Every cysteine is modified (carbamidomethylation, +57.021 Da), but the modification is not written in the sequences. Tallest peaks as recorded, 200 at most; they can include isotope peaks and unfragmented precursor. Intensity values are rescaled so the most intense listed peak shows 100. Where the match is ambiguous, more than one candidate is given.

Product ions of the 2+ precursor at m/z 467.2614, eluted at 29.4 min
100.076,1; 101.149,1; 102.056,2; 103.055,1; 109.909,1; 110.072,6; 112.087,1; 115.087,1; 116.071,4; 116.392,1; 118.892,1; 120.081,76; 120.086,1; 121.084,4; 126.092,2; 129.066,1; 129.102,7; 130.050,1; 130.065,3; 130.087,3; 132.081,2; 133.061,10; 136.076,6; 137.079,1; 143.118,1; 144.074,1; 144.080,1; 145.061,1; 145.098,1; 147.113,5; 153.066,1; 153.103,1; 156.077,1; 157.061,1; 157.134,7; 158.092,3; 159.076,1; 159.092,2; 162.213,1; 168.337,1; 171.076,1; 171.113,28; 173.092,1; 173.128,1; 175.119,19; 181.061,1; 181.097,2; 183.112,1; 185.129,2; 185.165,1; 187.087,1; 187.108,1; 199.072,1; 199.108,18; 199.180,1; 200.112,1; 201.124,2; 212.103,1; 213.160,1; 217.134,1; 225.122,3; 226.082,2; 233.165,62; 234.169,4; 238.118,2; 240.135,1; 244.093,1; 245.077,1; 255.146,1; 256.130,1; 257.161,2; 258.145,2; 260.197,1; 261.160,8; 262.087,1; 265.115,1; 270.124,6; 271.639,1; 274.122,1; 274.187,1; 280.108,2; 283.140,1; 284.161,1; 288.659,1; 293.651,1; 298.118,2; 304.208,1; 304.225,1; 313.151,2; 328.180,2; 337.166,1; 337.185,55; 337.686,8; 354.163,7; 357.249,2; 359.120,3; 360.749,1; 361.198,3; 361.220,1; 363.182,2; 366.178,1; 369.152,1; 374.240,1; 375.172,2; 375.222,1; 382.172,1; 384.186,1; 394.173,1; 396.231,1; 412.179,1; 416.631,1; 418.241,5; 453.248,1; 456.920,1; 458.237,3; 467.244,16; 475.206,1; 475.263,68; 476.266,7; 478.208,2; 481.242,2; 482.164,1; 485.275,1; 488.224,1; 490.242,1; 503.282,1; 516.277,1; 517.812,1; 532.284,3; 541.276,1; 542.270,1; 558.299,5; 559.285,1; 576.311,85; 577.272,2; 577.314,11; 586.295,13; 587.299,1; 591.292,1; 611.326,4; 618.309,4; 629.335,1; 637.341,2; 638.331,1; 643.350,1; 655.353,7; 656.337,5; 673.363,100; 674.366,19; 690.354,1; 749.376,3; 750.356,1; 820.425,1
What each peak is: 673.36 y7 | 576.31 y6 | 120.08 immonium F | 475.26 y5 | 233.17 a2 | 337.19 y7 2+ | 171.11 internal-PT-CO | 674.37 y7 13C | 175.12 y1 | 199.11 internal-PT | 577.31 y6 13C | 337.69 y7 2+ 13C | 261.16 b2 | 476.27 y5 13C | 655.35 y7-H2O | 656.34 y7-NH3 | 558.30 y6-H2O | 418.24 y4 | 121.08 immonium F 13C | 234.17 a2 13C | 158.09 y1-NH3 | 458.24 y5-NH3 | 328.18 y7-H2O 2+ | 313.15 internal-PTGG | 181.10 internal-PT-H2O | 238.12 internal-PTG-H2O | 257.16 y2-NH3 | 112.09 immonium R-NH3 | 159.08 internal-TG | 361.22 y3 | 559.29 y6-NH3 | 288.66 y6 2+ | 820.43 y8 | 200.11 internal-PT 13C | 256.13 internal-PTG | 516.28 b5 | 274.19 y2 | 187.11 internal-SV | 145.06 internal-GS
Putative IDs:
* LFPTGGSVR, secure, 99%
Molecular formula: C42H68N12O12
Theoretical neutral mass: 932.5080 Da
Precursor mass error: +0.3 ppm
Share of listed intensity explained: 75%
Protein: Laminin subunit alpha-5 (LAMA5, O15230)
Position in protein: 3080-3088
Organism: Homo sapiens
Neutral mass: 932.508 Da
Order not fixed by the main ion series: none

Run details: Sample species: Homo sapiens. Conditions of this sample: material: brain microvessels; extract: tryptic peptides (FASP). Protease for the digest: trypsin. Acquisition: HCD on Q Exactive HF.